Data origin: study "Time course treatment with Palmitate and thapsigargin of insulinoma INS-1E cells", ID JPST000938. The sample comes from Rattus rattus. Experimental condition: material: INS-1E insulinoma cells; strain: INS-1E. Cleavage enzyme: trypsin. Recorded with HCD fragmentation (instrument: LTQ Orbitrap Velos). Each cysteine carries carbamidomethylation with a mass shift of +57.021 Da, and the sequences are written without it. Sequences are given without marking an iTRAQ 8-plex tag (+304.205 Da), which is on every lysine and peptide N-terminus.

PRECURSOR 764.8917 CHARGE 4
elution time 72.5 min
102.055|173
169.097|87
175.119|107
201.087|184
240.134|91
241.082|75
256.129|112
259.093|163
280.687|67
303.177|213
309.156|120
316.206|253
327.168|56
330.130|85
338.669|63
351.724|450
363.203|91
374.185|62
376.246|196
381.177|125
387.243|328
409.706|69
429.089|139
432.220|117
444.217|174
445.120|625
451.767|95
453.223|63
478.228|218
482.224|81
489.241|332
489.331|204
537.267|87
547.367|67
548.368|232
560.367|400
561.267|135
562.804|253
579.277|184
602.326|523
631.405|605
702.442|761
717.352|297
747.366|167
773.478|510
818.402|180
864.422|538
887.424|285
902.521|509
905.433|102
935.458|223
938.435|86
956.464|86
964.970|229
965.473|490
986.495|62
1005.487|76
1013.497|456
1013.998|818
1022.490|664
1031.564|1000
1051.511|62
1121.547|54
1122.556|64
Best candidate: ALAAAAEEPPPADTPAASVSAFDLGEQR
How sure: 0.99
Not ruled out: n/a
Chemical formula: C126[13C]7H210N35[15N]O46; Theoretical neutral mass: 3055.5405 Da; Precursor mass error: -0.9 ppm; Matched intensity: 71%; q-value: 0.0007; From protein: Centromere protein V (Cenpv, D4A9A3); Stretches of unproven order: P10-S18
Ion assignments:
  175.12 y1
  303.18 y2
  432.22 y3
  489.24 y4
  602.33 y5
  717.35 y6
  864.42 y7
  935.46 y8
  1022.49 y9
  1121.55 y10
  964.97 y19^2
  1013.50 y20^2
  376.25 b1
  489.33 b2
  560.37 b3
  631.41 b4
  702.44 b5
  773.48 b6
  902.52 b7
  1031.56 b8
  956.46 y19-17^2
  169.10 int. PA
  201.09 int. AE
  240.13 int. PAA
  241.08 int. EE-18
  259.09 int. EE
  327.17 int. PAAS
  330.13 int. AEE
  363.20 int. PPPA
  381.18 int. PPAD
  478.23 int. PPPAD
  482.22 int. PPADT
  579.28 int. PPPADT
  102.06 E immonium
  965.47 y19^2 isotope
  1014.00 y20^2 isotope
  1122.56 y10 isotope